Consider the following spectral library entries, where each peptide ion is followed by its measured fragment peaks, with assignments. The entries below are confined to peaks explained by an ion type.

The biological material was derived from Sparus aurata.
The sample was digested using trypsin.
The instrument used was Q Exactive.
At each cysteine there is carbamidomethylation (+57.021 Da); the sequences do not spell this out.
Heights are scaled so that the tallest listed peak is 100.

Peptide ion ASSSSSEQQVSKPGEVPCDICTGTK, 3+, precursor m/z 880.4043
187.070;6 = int GE
216.133;11 = int SK
228.096;13 = b3-H2O
258.088;6 = int PC
284.123;18 = int PGE
305.180;8 = y3
315.127;10 = b4-H2O
373.115;9 = int PCD
383.190;17 = int PGEV
406.228;9 = y4
473.199;5 = int SEQQ
486.199;7 = int EVPC
526.228;42 = y9++
566.259;9 = y5
679.340;11 = y6
717.316;17 = y13++
794.370;11 = y7
824.881;17 = y15++
874.417;8 = y16++
938.449;6 = y17++
938.946;7 = y17++ M+1
954.392;8 = y8
991.417;5 = b10
993.967;10 = y18-NH3++
1051.448;100 = y9
1110.508;6 = y20++
1111.010;14 = y20++ M+1
1150.520;8 = y10
1151.525;8 = y10 M+1
1154.027;10 = y21++
1197.543;7 = y22++
1241.053;6 = y23++
1433.629;40 = y13
Estimated probability: 0.99

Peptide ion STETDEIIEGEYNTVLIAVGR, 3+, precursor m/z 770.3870
161.091;6 = a2
171.076;15 = b2-H2O
175.118;12 = y1
185.164;11 = int VL-CO
187.071;6 = int EG
189.086;10 = b2
199.180;10 = int II-CO
201.123;7 = int TV
213.086;5 = int TE-H2O
213.159;6 = int VL
215.113;5 = y2-NH3
215.138;8 = int EI-CO
216.097;6 = int NT
217.081;5 = int TD
227.174;7 = int II
231.097;5 = int TE
232.139;19 = y2
243.133;11 = int EI
245.076;9 = int DE
278.112;8 = int YN
300.118;12 = b3-H2O
300.154;5 = int IEG
316.113;5 = int EGE
331.207;16 = y3
346.123;11 = int ETD
358.159;7 = int DEI
379.159;5 = int YNT
402.244;48 = y4
419.176;5 = b4
459.206;6 = int TDEI
515.328;52 = y5
516.192;7 = b5-H2O
534.202;5 = b5
628.411;100 = y6
645.233;12 = b6-H2O
663.244;15 = b6
727.479;36 = y7
758.315;12 = b7-H2O
776.327;15 = b7
828.526;21 = y8
871.399;5 = b8-H2O
889.408;7 = b8
924.558;7 = y9-H2O
925.551;8 = y9-NH3
942.569;24 = y9
1105.633;11 = y10
1273.693;17 = y12-H2O
1291.695;11 = y12
1403.721;5 = y13-NH3
1420.738;5 = y13
Estimated probability: 0.99

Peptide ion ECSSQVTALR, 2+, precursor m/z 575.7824
84.045;35 = Imm-E-H2O
86.097;55 = Imm-L/I
101.071;19 = Imm-Q
102.055;39 = a1
133.042;24 = Imm-C(cam)
175.118;46 = y1
262.084;11 = a2
271.175;7 = y2-NH3
272.069;57 = b2-H2O
288.202;16 = y2
290.079;24 = b2
359.100;20 = b3-H2O
359.238;29 = y3
460.286;100 = y4
463.158;9 = int CSSQ
559.354;83 = y5
670.385;17 = y6-NH3
687.411;42 = y6
774.443;47 = y7
861.474;96 = y8
Estimated probability: 0.99

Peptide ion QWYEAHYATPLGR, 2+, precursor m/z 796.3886
110.071;34 = Imm-H
136.075;50 = Imm-Y
159.091;8 = Imm-W
175.118;18 = y1
287.148;34 = a2
293.111;12 = int YE
297.133;22 = b2-H2O
298.117;9 = b2-NH3
315.143;17 = b2
425.248;9 = y4-NH3
442.274;43 = y4
457.742;17 = y8++
461.179;12 = b3-NH3
473.211;7 = int HYAT
543.322;22 = y5
589.236;10 = b4-H2O
590.218;8 = b4-NH3
614.358;45 = y6
639.313;17 = y11++
660.273;8 = b5-H2O
777.421;65 = y7
787.377;55 = precursor-H2O++
787.873;100 = precursor-NH3++
798.316;15 = b6-NH3
914.479;56 = y8
985.516;39 = y9
1114.558;29 = y10
1277.620;55 = y11
Estimated probability: 0.99

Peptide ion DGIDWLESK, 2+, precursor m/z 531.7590
84.081;4 = Imm-K-NH3
86.097;100 = Imm-L/I
88.039;4 = a1
129.102;6 = y1-H2O
130.086;4 = y1-NH3
143.117;3 = int GI-CO
145.060;3 = a2
147.112;8 = y1
159.091;5 = Imm-W
171.112;1 = int GI
173.055;5 = b2
201.122;2 = int ID-CO
216.133;2 = y2-H2O
229.117;2 = int ID
234.144;14 = y2
243.133;2 = int LE
258.143;4 = a3
268.128;1 = b3-H2O
272.174;1 = int WL-CO
274.117;3 = int DW-CO
286.138;3 = b3
300.169;1 = int WL
302.112;10 = int DW
330.164;1 = int LES
345.175;7 = y3-H2O
363.185;7 = y3
401.165;1 = b4
415.195;4 = int IDW
476.269;7 = y4
544.238;2 = int DWLE
662.347;8 = y5
777.373;19 = y6
890.453;1 = y7
Estimated probability: 0.99